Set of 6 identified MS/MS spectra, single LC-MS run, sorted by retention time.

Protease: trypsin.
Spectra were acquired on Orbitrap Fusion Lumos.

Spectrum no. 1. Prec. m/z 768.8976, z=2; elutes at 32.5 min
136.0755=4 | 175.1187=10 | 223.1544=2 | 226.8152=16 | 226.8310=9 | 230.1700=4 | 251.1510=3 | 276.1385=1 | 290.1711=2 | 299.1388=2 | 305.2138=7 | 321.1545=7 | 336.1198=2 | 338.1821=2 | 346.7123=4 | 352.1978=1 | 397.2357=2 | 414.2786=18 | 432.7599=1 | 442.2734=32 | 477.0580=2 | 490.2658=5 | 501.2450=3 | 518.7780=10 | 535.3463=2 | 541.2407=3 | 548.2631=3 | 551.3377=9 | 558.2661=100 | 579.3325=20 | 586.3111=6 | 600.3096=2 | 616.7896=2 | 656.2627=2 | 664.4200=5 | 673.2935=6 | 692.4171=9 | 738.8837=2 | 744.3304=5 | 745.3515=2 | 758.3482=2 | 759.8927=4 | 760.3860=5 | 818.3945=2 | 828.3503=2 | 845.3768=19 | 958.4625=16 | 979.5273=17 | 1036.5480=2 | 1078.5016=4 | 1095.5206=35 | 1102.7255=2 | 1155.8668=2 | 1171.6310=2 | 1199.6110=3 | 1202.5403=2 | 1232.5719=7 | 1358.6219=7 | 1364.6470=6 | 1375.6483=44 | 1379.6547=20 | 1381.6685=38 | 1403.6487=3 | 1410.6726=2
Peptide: (+304.21)-HHITADGYYR (almost certain)
Interpreted peaks:
imm Y: 136.0755
y1: 175.1187
internal HI-CO: 223.1544
internal HI: 251.1510
tag ion: 305.2138
y2-NH3: 321.1545
internal DGY: 336.1198
y2: 338.1821
internal HIT: 352.1978
a1: 414.2786
b1: 442.2734
b6++: 490.2658
y3: 501.2450
b7++: 518.7780
y4-NH3: 541.2407
y9++: 548.2631
a2: 551.3377
y4: 558.2661
b2: 579.3325
b8++: 600.3096
y5-NH3: 656.2627
a3: 664.4200
y5: 673.2935
b3: 692.4171
y6: 744.3304
parent-H2O++: 759.8927
parent-NH3++: 760.3860
y7-NH3: 828.3503
y7: 845.3768
y8: 958.4625
b6: 979.5273
b7: 1036.5480
y9-NH3: 1078.5016
y9: 1095.5206
b8: 1199.6110

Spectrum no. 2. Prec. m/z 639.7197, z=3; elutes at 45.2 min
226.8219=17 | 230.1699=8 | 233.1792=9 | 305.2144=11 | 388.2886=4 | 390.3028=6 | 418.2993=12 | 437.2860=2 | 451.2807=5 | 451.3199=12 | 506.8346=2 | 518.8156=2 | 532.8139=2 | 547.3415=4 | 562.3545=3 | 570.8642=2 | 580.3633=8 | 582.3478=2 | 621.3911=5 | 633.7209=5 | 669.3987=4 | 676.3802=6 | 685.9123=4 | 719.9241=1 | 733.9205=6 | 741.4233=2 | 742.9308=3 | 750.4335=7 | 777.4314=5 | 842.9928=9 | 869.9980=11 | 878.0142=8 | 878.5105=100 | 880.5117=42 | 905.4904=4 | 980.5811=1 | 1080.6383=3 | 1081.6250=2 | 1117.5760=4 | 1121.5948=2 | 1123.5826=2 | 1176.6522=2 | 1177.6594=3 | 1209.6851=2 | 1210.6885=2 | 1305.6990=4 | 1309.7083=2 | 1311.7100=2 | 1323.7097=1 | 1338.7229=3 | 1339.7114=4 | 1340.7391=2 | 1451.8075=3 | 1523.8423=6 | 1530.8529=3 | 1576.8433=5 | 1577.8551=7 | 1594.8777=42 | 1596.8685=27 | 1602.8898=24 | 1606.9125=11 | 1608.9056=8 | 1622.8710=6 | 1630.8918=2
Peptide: (+304.21)-IEETQK(+304.21)EK(+304.21) (almost certain)
Interpreted peaks:
tag ion: 305.2144
a1: 390.3028
b1: 418.2993
y1: 451.3199
y3++: 506.8346
b2: 547.3415
y2-H2O: 562.3545
y4++: 570.8642
y2: 580.3633
y5++: 621.3911
parent-H2O+++: 633.7209
b6++: 669.3987
b3: 676.3802
y6++: 685.9123
b7++: 733.9205
y7-H2O++: 741.4233
y7++: 750.4335
b4: 777.4314
b5: 905.4904

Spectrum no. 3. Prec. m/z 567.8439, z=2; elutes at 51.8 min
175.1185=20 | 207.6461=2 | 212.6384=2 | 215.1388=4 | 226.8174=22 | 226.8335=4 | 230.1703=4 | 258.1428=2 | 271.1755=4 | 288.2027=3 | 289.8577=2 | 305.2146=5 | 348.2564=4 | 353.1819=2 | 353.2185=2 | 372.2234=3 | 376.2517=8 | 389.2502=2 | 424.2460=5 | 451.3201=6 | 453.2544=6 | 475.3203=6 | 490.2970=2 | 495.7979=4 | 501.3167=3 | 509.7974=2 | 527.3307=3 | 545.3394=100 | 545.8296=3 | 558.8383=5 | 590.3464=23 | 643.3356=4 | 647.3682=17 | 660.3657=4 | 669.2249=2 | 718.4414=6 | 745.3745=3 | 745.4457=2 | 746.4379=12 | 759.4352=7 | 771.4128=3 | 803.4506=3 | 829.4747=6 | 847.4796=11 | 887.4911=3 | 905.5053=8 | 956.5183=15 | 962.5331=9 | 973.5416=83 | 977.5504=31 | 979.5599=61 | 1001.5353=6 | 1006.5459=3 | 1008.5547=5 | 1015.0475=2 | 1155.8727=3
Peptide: (+304.21)-AVDGVTLR (almost certain)
Interpreted peaks:
y1: 175.1185
internal TL: 215.1388
internal GVT: 258.1428
y2-NH3: 271.1755
y2: 288.2027
tag ion: 305.2146
a1: 348.2564
y3-NH3: 372.2234
b1: 376.2517
y3: 389.2502
b2: 475.3203
y5-H2O: 527.3307
y5: 545.3394
parent-H2O++: 558.8383
b3: 590.3464
y6-NH3: 643.3356
b4: 647.3682
y6: 660.3657
a5: 718.4414
b5: 746.4379
y7: 759.4352
b6-H2O: 829.4747
b6: 847.4796

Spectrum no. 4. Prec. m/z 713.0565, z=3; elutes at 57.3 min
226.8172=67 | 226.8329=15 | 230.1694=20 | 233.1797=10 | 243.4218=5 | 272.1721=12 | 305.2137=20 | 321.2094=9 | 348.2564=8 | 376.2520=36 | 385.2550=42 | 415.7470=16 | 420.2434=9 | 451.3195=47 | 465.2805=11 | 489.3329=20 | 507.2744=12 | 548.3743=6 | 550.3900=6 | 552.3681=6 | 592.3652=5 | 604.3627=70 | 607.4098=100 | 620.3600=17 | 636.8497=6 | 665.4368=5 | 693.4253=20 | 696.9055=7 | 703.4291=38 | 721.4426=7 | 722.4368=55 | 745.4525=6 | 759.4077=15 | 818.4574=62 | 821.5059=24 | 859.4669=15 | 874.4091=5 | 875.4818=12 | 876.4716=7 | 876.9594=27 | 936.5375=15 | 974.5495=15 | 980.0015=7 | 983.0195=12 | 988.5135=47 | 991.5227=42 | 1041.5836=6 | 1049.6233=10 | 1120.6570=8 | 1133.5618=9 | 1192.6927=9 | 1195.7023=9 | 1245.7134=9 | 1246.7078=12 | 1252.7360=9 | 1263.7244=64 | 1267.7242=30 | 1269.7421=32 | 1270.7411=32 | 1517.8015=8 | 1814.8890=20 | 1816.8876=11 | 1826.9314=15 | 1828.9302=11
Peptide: (+304.21)-DSLPNK(+304.21)EMNDLPR (highly likely)
Interpreted peaks:
y2: 272.1721
tag ion: 305.2137
y3: 385.2550
b1: 420.2434
b2: 507.2744
a3: 592.3652
b3: 620.3600
b7++: 696.9055
y10++: 759.4077
y12++: 859.4669
y7: 874.4091
b10++: 876.9594
y10: 1517.8015
Likely interfering peptide: (+304.21)-LEVDGGVK(+304.21) (2+, m/z 712.93): y1 451.3195, y2 550.3900, y3 607.4098, b5 818.4574, b6 875.4818, b7 974.5495

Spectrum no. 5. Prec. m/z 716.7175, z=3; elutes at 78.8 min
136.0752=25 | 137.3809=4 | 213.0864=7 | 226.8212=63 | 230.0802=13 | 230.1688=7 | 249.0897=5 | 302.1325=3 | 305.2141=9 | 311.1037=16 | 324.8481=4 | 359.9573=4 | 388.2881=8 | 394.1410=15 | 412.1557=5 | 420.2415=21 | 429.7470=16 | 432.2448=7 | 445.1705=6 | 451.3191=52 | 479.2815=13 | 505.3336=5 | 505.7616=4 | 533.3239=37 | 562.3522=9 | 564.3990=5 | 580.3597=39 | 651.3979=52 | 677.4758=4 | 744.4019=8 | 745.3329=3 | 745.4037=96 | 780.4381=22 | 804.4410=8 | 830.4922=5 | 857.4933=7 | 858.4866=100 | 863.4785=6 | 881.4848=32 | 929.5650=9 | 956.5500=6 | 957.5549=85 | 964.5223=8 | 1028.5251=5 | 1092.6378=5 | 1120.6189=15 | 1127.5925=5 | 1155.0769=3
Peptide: (+304.21)-DLPDLVYM(+15.99)TEAEK(+304.21) (almost certain)
Interpreted peaks:
imm Y: 136.0752
internal PD: 213.0864
internal M(+15.99)T: 249.0897
internal TEA: 302.1325
tag ion: 305.2141
internal YM(+15.99): 311.1037
internal YM(+15.99)T-H2O: 394.1410
internal YM(+15.99)T: 412.1557
b1: 420.2415
y5-H2O++: 432.2448
y1: 451.3191
a2: 505.3336
y6-H2O++: 505.7616
b2: 533.3239
y2-H2O: 562.3522
y2: 580.3597
y3: 651.3979
b4: 745.4037
y4: 780.4381
a5: 830.4922
b5: 858.4866
y5-H2O: 863.4785
y5: 881.4848
a6: 929.5650
b6: 957.5549
y6-CH4SO: 964.5223
y6: 1028.5251
b7: 1120.6189
y7-CH4SO: 1127.5925

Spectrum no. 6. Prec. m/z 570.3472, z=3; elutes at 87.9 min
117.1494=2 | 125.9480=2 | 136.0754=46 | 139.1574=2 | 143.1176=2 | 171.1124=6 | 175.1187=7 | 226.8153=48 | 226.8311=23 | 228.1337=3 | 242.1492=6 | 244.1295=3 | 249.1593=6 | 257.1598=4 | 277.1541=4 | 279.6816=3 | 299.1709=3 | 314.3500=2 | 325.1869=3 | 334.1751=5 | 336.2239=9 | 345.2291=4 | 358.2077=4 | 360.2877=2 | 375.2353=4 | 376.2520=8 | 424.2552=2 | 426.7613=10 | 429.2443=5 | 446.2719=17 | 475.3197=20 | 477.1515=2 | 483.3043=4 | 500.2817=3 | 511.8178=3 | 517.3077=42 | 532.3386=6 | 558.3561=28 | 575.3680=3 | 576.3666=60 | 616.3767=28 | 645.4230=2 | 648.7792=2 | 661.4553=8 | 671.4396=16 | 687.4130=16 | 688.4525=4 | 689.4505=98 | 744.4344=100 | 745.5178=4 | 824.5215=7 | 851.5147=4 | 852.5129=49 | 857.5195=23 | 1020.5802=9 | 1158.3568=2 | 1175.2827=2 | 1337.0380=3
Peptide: (+304.21)-AVTLYLGAVAATVR (almost certain)
Interpreted peaks:
imm Y: 136.0754
internal LG-CO: 143.1176
internal LG: 171.1124
y1: 175.1187
internal GAV: 228.1337
internal LGA: 242.1492
internal AAT: 244.1295
internal LY-CO: 249.1593
y2-NH3: 257.1598
internal LY: 277.1541
internal GAVA: 299.1709
internal YLG: 334.1751
y3-NH3: 358.2077
y3: 375.2353
b1: 376.2520
y4-NH3: 429.2443
y4: 446.2719
b2: 475.3197
y5-NH3: 500.2817
y5: 517.3077
b3-H2O: 558.3561
b3: 576.3666
y6: 616.3767
a4: 661.4553
b4-H2O: 671.4396
y7: 687.4130
b4: 689.4505
y8: 744.4344
a5: 824.5215
b5: 852.5129
y9: 857.5195
y10: 1020.5802